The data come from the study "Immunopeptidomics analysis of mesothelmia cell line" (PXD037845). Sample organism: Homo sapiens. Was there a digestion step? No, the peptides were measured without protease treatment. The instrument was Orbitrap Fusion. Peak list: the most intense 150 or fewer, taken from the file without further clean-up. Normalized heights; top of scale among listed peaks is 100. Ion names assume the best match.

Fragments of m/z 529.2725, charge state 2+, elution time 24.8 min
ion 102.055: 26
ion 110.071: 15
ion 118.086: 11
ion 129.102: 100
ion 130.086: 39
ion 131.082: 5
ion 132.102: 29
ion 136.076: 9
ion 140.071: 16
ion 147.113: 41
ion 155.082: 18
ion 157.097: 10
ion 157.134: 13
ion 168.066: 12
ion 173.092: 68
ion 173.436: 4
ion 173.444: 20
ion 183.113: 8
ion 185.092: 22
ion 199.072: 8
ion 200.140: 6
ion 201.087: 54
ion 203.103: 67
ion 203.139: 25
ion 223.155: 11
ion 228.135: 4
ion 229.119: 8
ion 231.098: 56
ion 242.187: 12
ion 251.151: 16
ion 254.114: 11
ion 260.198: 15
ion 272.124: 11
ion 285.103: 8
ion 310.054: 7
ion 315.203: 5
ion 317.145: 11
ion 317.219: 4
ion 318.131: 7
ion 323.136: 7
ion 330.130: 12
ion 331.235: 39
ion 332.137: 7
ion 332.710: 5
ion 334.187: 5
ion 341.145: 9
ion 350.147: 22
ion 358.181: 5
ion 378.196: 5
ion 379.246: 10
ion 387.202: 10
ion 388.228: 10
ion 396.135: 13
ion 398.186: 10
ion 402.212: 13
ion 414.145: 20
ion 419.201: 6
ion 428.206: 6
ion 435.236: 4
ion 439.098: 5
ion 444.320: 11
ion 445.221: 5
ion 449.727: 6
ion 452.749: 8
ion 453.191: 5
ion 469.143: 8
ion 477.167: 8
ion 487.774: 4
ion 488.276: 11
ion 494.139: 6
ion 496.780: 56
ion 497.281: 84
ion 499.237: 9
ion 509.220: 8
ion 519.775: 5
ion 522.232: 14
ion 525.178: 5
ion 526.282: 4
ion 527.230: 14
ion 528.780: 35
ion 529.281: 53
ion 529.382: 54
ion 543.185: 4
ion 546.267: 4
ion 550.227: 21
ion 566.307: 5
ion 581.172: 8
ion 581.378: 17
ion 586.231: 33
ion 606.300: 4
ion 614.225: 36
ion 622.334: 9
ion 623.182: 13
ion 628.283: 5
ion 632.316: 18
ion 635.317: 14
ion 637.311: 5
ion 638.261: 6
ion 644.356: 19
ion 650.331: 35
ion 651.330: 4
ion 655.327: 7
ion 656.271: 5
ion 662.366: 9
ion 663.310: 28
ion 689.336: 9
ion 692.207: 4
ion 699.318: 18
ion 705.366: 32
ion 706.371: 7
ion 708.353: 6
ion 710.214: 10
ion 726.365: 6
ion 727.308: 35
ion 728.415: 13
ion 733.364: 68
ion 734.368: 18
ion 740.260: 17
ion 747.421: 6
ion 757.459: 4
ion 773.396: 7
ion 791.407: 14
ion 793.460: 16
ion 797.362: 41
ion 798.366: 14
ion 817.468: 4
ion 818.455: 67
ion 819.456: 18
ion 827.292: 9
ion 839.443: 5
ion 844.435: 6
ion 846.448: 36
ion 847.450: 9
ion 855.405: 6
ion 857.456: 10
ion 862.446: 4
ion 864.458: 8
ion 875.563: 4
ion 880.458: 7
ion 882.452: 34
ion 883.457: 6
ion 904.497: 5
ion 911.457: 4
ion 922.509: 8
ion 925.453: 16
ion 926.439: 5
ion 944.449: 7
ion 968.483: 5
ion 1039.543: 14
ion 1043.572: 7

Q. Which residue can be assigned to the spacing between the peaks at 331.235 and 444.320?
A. Peak-to-peak difference 113.085; matches leucine or isoleucine (L/I), residue mass 113.084.

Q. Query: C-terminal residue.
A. Leucine or isoleucine, L/I.

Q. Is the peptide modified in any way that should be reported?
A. Yes, record oxidation on M4.

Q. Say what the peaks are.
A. 132.102: y1 +I; 203.139: y2 +A; 331.235: y3 +K; 444.320: y4 +I; 581.378: y5 +H; 728.415: y6 +M[Oxidation]; 857.456: y7 +E; 201.087: b2 +AE; 330.130: b3 +E; 477.167: b4 +M[Oxidation]; 614.225: b5 +H; 727.308: b6 +I; 855.405: b7 +K; 428.206: b7++; 926.439: b8 +A; 793.460: y7-CH4SO; 839.443: y7-H2O; 968.483: y8-H2O; 550.227: b5-CH4SO; 663.310: b6-CH4SO; 791.407: b7-CH4SO; 419.201: b7-H2O++; 862.446: b8-CH4SO; 173.092: a2; 586.231: a5; 699.318: a6; 102.055: imm E; 110.071: imm H

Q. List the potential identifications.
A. AEEM[Oxidation]HIKAI - 99%

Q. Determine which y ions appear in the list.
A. y1, y2, y3, y4, y5, y6 and y7.

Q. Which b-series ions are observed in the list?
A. b2, b3, b4, b5, b6, b7 and b8.

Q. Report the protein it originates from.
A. Amyloid protein-binding protein 2 (APPBP2, Q92624), residues 448 to 456.

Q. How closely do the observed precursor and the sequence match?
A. Using the theoretical m/z of 529.2710, one obtains an error of +2.9 ppm.